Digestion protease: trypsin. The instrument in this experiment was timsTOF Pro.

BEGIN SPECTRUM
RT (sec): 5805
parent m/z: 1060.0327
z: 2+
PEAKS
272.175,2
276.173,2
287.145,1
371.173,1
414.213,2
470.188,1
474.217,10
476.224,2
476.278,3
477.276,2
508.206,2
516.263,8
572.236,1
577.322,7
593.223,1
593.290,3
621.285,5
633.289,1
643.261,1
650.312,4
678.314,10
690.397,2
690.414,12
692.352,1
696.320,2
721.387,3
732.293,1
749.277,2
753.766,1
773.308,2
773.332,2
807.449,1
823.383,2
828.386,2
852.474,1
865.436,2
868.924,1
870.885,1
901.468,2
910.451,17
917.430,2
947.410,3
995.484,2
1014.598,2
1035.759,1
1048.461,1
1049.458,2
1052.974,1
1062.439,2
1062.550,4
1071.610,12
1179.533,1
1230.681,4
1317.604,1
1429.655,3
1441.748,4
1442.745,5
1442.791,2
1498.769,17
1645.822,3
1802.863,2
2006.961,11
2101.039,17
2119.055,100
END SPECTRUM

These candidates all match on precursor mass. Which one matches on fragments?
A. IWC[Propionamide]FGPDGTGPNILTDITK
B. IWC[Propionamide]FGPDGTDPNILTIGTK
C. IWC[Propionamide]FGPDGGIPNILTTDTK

The answer is A. A count of matched b and y ions gives 16 for A, 11 for B and 9 for C.

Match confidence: very high, 99%
Assigned peaks:
m/z 2119.055: parent
m/z 910.451: y17++
m/z 1498.769: y15
m/z 1071.610: y10
m/z 474.217: b3
m/z 678.314: b5
m/z 577.322: y5
m/z 621.285: b4
m/z 1442.745: y14 isotope
m/z 1441.748: y14
m/z 650.312: a5
m/z 1645.822: y16
m/z 721.387: y14++
m/z 1429.655: b13
m/z 476.278: y4
m/z 947.410: b8
m/z 593.290: a4
m/z 1802.863: y17-NH3
m/z 690.397: y6
m/z 508.206: internal WC[Propionamide]F
m/z 1014.598: y9
m/z 272.175: a2
m/z 1048.461: b9